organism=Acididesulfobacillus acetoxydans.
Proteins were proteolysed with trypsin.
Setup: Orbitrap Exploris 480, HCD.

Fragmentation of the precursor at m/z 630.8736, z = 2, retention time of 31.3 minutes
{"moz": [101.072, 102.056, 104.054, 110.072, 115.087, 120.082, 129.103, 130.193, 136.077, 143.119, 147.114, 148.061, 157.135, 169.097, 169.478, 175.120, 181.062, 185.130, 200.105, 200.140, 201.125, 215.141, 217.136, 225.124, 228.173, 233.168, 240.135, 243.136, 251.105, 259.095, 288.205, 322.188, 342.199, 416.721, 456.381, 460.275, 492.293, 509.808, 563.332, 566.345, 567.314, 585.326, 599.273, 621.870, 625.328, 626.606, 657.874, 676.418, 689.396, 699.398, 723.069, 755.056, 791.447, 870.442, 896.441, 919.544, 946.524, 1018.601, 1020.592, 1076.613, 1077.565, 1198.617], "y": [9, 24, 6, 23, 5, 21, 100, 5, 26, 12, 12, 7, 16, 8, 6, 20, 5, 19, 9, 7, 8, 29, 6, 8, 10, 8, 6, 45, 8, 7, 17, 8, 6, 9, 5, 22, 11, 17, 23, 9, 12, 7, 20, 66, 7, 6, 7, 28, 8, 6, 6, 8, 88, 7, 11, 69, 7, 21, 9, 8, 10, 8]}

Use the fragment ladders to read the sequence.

The precursor at m/z 630.8736 with charge 2+ has a neutral mass of 1259.733 Da.

The y series goes from the C-terminus, and its starting value is water plus a proton (19.018):
y1 175.120: +156.102 = R
y2 322.188: +147.068 = F
y4 492.293: +170.105 = a gap that could be A + V, or G + L/I
y5 563.332: +71.039 = A
y6 676.418: +113.086 = L/I
y7 791.447: +115.029 = D
y8 919.544: +128.097 = K
y9 1018.601: +99.057 = V
Spacing between the final y ion and MH+: 242.14 = a gap that could be E + L/I, or K + N

We read the b series from the N-terminus, starting from a proton (1.007):
b2 243.136: +242.129 = a gap that could be E + L/I, or K + N
b3 342.199: +99.063 = V
b5 585.326: +243.127 = a gap that could be D + K, or R + S

Together the steps give [242.129 Da]VKDLA[170.105 Da]FR, with each open stretch written as its mass. Each L may be isoleucine.

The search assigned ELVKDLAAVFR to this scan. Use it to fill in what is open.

- EL: calculated 242.127, observed 242.129
- AV: calculated 170.106, observed 170.105
Total: 1259.724 Da calculated, 1259.733 Da from the precursor.

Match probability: 99%
Assigned peaks: y7 = 791.447 | y8 = 919.544 | precursor-H2O++ = 621.870 | b2 = 243.136 | a2 = 215.141 | y6 = 676.418 | a1 = 102.056 | y5 = 563.332 | y8++ = 460.275 | y9 = 1018.601 | imm. F = 120.082 | y1 = 175.120 | int(LA) = 185.130 | y9++ = 509.808 | int(LA-CO) = 157.135 | b5-H2O = 567.314 | y4 = 492.293 | int(VK) = 228.173 | y10++ = 566.345 | b2-H2O = 225.124 | y2 = 322.188 | b5 = 585.326 | b3 = 342.199